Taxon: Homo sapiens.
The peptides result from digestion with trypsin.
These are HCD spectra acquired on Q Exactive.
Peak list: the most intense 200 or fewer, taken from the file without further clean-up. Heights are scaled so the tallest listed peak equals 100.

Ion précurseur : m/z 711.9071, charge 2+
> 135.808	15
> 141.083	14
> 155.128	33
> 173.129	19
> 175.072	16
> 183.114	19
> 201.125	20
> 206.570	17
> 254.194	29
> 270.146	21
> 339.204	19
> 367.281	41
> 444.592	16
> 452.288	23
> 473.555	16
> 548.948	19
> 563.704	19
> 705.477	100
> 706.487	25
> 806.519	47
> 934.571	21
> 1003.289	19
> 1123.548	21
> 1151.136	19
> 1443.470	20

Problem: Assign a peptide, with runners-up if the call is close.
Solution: ISSSNQTPQILVK[Label:13C(6)15N(2)]
P(correct): 0.99

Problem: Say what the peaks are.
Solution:
y1: 155.128
a2: 173.129
SS internal: 175.072
b2-H2O: 183.114
b2: 201.125
y2: 254.194
b3-H2O: 270.146
PQI internal: 339.204
y3: 367.281
PQIL internal: 452.288
y6: 705.477
y7: 806.519
y8: 934.571